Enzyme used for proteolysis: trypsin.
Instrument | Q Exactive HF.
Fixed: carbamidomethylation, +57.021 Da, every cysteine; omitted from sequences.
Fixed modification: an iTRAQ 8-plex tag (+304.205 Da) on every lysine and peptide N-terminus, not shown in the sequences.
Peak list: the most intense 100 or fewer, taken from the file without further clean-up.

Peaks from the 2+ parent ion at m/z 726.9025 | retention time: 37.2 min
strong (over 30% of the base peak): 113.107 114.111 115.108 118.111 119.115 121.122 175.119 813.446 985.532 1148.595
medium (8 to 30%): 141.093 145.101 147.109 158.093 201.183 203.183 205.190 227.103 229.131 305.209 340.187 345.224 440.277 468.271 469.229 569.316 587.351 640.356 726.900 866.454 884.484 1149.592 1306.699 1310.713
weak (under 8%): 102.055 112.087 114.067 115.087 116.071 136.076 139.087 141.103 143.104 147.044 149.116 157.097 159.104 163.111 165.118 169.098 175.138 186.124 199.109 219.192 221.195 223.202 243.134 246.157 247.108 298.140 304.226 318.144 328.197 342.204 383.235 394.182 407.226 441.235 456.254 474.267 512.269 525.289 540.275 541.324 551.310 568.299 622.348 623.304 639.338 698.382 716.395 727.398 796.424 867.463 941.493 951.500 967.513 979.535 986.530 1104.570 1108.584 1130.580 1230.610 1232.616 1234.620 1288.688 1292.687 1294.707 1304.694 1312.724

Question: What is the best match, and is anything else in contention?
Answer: YTAPELEVAR [very strong, 99%]

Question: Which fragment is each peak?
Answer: 102.055 -> Imm-E | 112.087 -> Imm-R-NH3 | 113.107 -> reporter ion | 114.111 -> reporter ion | 115.108 -> reporter ion | 118.111 -> reporter ion | 119.115 -> reporter ion | 121.122 -> reporter ion | 136.076 -> Imm-Y | 141.103 -> int AP-CO | 158.093 -> y1-NH3 | 169.098 -> int AP | 175.119 -> y1 | 199.109 -> int PE-CO | 227.103 -> int PE | 229.131 -> y2-NH3 | 243.134 -> int EL | 246.157 -> y2 | 298.140 -> int APE | 328.197 -> y3-NH3 | 340.187 -> int PEL | 342.204 -> int LEV | 345.224 -> y3 | 407.226 -> y7^2+ | 440.277 -> a1 | 456.254 -> y4-H2O | 468.271 -> b1 | 469.229 -> int PELE | 474.267 -> y4 | 541.324 -> a2 | 551.310 -> b2-H2O | 568.299 -> int PELEV | 587.351 -> y5 | 622.348 -> b3-H2O | 639.338 -> int PELEVA | 640.356 -> b3 | 698.382 -> y6-H2O | 716.395 -> y6 | 726.900 -> precursor^2+ | 727.398 -> precursor^2+ isotope | 796.424 -> y7-NH3 | 813.446 -> y7 | 866.454 -> b5 | 867.463 -> b5 isotope | 884.484 -> y8 | 967.513 -> y9-H2O | 979.535 -> b6 | 985.532 -> y9 | 986.530 -> y9 isotope | 1108.584 -> b7

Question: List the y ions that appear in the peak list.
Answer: y1, y2, y3, y4, y5, y6, y7, y8 and y9.